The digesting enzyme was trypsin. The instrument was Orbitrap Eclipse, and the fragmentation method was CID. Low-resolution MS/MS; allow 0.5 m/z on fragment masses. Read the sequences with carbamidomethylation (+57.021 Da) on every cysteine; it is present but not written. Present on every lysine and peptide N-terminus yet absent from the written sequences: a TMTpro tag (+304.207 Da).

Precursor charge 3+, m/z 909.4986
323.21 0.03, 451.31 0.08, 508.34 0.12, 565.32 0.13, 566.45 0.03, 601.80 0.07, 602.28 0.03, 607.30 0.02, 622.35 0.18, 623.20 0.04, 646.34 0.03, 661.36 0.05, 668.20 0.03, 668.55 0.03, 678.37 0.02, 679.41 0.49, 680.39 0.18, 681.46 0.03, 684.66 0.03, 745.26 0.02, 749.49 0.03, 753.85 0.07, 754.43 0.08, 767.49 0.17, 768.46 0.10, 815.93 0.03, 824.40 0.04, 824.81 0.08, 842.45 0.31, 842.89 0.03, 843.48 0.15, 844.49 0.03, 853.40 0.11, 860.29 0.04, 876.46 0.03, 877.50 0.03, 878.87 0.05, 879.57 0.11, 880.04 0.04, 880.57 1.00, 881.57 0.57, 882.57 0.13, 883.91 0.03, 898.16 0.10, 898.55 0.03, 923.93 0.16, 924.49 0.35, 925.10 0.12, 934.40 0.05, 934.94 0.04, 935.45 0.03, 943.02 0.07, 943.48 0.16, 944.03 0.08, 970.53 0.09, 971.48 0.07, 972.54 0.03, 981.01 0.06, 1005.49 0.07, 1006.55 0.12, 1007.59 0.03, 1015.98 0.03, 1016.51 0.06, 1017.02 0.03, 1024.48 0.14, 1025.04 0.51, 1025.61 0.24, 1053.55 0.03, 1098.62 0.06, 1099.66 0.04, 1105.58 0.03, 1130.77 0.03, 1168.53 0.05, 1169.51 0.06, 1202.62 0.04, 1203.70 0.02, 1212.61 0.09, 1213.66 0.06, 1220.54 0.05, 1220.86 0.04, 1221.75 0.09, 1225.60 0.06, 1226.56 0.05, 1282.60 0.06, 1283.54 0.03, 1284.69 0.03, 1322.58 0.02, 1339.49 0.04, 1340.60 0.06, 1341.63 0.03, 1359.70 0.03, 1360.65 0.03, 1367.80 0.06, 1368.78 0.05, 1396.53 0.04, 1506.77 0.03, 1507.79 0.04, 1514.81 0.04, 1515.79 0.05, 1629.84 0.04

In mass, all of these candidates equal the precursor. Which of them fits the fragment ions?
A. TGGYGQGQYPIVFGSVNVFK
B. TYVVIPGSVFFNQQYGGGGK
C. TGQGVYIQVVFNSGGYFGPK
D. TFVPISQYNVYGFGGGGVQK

Candidate B.

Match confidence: confident
Fragment matches:
y(1) 451.31
y(2) 508.34
y(3) 565.32
y(4) 622.35
y(5) 679.41
y(6) 842.45
y(7) 970.53
y(8) 1098.62
y(9) 1212.61
y(10) 1359.70
y(11) 1506.77
y(11)++ 753.85
y(15)++ 923.93
b(4) 767.49
b(5) 880.57
b(9) 1220.86
b(10) 1367.80
b(11) 1514.81
b(14)++ 943.48
b(15)++ 1025.04
y(5)-H2O 661.36
a(7) 1006.55
y(3) isotope 566.45
y(4) isotope 623.20
b(4) isotope 768.46
b(5) isotope 881.57
y(8) isotope 1099.66
y(9) isotope 1213.66
y(10) isotope 1360.65
b(10) isotope 1368.78